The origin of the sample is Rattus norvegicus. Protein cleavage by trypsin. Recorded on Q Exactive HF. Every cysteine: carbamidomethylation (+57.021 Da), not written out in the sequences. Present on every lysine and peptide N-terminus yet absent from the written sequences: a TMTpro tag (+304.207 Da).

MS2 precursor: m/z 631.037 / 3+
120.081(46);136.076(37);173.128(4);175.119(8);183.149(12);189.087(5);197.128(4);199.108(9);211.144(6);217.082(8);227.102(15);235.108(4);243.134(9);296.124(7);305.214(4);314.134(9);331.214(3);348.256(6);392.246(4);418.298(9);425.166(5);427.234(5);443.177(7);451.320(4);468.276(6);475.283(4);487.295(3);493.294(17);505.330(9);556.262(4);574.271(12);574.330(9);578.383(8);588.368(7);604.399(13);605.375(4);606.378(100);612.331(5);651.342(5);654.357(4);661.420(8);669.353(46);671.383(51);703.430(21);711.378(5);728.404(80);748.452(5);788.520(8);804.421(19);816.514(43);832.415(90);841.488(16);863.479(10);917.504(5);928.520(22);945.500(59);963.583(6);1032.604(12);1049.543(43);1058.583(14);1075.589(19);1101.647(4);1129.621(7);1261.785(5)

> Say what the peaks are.
175.119: y1+, 487.295: y4+, 574.330: y5+, 671.383: y6+, 728.404: y7+, 841.488: y8+, 928.520: y9+, 1075.589: y10+, 392.246: b1+, 493.294: b2+, 606.378: b3+, 703.430: b4+, 816.514: b5+, 963.583: b6+, 654.357: y6-NH3+, 711.378: y7-NH3+, 475.283: b2-H2O+, 588.368: b3-H2O+, 1032.604: b7-H2O+, 578.383: a3+, 788.520: a5+, 183.149: LP-CO internal, 211.144: LP internal, 235.108: FS internal, 120.081: imm. F, 305.214: intact tag

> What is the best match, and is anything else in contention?
STLPIFSLGPSALQR
Assignment confidence: 99%